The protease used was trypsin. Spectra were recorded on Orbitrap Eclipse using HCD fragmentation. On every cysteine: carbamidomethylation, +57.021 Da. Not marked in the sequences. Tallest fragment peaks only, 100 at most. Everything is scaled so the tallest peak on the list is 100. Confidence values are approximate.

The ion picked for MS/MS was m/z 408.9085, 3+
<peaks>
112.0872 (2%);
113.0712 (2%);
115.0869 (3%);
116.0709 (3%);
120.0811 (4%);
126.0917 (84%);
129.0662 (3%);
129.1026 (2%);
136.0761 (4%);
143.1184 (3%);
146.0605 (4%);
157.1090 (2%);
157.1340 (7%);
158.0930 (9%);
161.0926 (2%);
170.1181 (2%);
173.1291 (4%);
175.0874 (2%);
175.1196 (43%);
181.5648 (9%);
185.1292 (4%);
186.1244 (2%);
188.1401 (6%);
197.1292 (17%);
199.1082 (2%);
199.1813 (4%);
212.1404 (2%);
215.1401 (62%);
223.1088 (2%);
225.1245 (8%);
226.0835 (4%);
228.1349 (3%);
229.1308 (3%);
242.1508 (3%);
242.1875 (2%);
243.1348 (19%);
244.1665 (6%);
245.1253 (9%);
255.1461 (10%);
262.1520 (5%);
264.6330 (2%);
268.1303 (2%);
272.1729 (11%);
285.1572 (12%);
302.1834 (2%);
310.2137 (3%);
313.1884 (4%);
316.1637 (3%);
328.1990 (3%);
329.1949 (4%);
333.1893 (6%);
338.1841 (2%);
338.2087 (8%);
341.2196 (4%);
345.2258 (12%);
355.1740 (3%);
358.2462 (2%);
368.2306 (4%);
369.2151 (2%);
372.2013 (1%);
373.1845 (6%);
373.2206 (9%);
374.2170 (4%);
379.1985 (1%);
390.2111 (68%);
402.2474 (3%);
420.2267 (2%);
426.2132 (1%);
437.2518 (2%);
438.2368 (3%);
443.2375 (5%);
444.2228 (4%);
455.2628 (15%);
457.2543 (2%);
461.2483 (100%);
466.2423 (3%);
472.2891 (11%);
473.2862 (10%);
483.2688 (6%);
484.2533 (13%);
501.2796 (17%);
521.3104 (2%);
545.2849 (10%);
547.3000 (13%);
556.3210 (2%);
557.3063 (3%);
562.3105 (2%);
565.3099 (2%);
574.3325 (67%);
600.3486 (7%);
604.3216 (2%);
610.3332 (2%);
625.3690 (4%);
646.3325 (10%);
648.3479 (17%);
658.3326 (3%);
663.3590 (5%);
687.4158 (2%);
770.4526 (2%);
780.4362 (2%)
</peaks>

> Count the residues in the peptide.
It contains 10 residues.

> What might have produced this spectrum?
LQVNK[+42.0106]LQSPR
Confidence in the match: firm

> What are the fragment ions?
{"126.0917": "immonium K(ac)-NH3", "175.1196": "y1", "455.2628": "b4", "272.1729": "y2", "255.1461": "y2-NH3", "158.0930": "y1-NH3", "225.1245": "b2-NH3", "600.3486": "y5", "625.3690": "b5", "313.1884": "b5++", "341.2196": "b3", "242.1508": "b2", "438.2368": "b4-NH3", "143.1184": "immonium K(ac)", "556.3210": "y9++", "112.0872": "immonium R-NH3", "157.1090": "y1-H2O", "437.2518": "b4-H2O", "770.4526": "y6"}
Probable co-eluting peptide: ELLAGASR [z=2] - b2 243.1348, y2 262.1520, y3 333.1893, y4 390.2111, y5 461.2483, y6 574.3325, y7 687.4158